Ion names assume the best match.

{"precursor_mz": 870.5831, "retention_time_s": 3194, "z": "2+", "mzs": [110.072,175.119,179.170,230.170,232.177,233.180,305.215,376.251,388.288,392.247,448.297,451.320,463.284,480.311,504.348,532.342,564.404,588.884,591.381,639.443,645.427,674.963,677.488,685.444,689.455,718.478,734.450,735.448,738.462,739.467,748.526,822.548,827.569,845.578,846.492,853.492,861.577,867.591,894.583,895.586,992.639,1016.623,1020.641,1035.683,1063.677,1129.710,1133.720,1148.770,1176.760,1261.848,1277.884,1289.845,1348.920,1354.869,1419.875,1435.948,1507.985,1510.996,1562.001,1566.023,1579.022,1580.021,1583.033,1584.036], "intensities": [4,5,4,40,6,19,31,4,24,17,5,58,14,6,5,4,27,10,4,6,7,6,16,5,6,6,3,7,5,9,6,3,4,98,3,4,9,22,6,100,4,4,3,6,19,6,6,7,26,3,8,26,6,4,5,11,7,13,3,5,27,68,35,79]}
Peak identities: 451.320 = y1 +K(tmtpro); 564.404 = y2 +L; 677.488 = y3 +L; 748.526 = y4 +A; 845.578 = y5 +P; 1277.884 = y6 +K(tmtpro); 639.443 = y6^2; 1348.920 = y7 +A; 674.963 = y7^2; 392.247 = b1 +(tmtpro)-S; 463.284 = b2 +A; 895.586 = b3 +K(tmtpro); 992.639 = b4 +P; 1063.677 = b5 +A; 532.342 = b5^2; 1176.760 = b6 +L; 588.884 = b6^2; 1289.845 = b7 +L; 645.427 = b7^2; 867.591 = a3; 1035.683 = a5; 1148.770 = a6; 1261.848 = a7; 861.577 = p-H2O^2; 504.348 = internal AK(tmtpro); 305.215 = cleaved tag
Interpretation: (tmtpro)-SAK(tmtpro)PALLK(tmtpro)
Estimated probability: 99%
Theoretical neutral mass: 1739.1491 Da
Precursor error: +1.5 ppm
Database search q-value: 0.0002
Protein's organism: Homo sapiens
Precursor neutral mass: 1739.152 Da
Stretches of unproven order: none

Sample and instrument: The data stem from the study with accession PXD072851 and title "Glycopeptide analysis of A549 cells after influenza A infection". Host proteins cross-linked to influenza A haemagglutinin were knocked down by siRNA in A549 cells, and the effect on the host proteome and on haemagglutinin glycosylation after infection was measured. Full proteome and glycopeptide-enriched samples were TMT-labelled, pooled and pre-fractionated before LC-MS/MS; these runs are full-proteome fractions of one TMT set. The sample: organism: Homo sapiens; influenza A virus; strain: A549; material: cells; fraction: F14. Cleaved with trypsin. The technique used to fragment the peptides was HCD.